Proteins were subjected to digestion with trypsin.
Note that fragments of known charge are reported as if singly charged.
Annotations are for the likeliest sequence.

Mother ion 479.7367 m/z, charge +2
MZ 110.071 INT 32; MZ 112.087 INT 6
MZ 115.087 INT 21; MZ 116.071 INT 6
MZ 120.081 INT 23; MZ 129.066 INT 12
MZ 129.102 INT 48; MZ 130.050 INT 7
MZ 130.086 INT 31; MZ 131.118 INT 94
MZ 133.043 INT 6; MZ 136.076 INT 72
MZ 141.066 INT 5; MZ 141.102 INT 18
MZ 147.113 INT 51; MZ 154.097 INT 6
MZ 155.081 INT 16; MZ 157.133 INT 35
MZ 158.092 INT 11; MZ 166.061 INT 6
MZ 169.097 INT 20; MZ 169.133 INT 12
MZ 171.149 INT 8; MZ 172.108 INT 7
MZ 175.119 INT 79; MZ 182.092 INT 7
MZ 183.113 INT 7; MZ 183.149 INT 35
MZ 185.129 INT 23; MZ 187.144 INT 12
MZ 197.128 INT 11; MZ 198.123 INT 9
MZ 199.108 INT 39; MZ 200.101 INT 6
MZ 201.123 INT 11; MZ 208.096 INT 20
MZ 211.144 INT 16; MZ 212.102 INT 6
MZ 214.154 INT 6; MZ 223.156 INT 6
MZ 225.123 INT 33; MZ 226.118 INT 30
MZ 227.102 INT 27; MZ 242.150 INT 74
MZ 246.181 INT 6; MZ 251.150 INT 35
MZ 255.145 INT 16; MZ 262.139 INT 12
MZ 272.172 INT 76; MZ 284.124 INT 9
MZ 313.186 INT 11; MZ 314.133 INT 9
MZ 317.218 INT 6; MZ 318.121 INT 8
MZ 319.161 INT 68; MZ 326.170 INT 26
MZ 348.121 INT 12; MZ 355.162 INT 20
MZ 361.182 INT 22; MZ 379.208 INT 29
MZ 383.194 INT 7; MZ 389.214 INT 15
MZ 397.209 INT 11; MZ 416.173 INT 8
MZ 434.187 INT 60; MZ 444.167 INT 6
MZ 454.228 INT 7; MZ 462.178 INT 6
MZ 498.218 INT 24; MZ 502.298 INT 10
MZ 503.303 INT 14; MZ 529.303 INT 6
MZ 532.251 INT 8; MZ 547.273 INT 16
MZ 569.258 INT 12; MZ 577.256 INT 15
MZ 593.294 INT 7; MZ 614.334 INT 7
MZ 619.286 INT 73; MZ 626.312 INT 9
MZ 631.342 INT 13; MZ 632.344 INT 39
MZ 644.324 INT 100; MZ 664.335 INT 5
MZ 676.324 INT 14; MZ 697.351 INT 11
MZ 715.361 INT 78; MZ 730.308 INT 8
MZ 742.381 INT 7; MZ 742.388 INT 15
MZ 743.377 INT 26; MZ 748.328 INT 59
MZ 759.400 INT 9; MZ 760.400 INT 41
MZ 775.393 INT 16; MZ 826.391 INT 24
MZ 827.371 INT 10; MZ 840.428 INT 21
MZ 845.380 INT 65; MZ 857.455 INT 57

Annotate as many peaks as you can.
175.12 -> y1 +R; 272.17 -> y2 +P; 532.25 -> y4 +ME; 619.29 -> y5 +S; 748.33 -> y6 +E; 845.38 -> y7 +P; 211.14 -> b2 +IP; 158.09 -> y1-17; 255.15 -> y2-17; 827.37 -> y7-18; 183.15 -> a2; 112.09 -> R-17 immonium

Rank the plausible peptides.
IPESMEPR
How sure: almost certain
Other candidates: nothing close

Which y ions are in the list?
y1, y2, y4, y5, y6 and y7.

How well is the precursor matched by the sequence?
Calc. m/z 479.7368, error -0.1 ppm.

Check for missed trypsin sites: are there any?
Missed sites: 0.